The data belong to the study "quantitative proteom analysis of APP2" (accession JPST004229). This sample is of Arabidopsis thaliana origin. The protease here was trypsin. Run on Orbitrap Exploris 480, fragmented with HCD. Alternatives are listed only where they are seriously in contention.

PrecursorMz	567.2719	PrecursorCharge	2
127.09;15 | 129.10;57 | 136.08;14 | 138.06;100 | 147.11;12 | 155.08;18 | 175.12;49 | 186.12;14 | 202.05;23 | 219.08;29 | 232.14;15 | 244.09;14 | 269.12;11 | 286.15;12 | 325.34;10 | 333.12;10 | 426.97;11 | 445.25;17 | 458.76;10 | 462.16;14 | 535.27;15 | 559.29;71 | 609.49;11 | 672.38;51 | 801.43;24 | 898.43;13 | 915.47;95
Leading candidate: AM[Oxidation]NEINAAQR (99%)
Modified residues: oxidation on M2; Mass error: -0.2 ppm; Explained intensity: 60%; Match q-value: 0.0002; Source protein: Hypersensitive-induced response protein 4 (HIR4, Q9FHM7); Residues: 162-171; Taxon: Arabidopsis thaliana; Precursor neutral mass: 1132.529 Da; Order not fixed by the main ion series: A1-M2, A7-Q9
Ions assigned: 175.12 -> y1, 445.25 -> y4, 559.29 -> y5, 672.38 -> y6, 801.43 -> y7, 915.47 -> y8, 219.08 -> b2, 333.12 -> b3, 462.16 -> b4, 286.15 -> y2-NH3, 898.43 -> y8-NH3, 155.08 -> b2-CH4SO, 269.12 -> b3-CH4SO, 535.27 -> precursor-CH4SO^2, 244.09 -> NE internal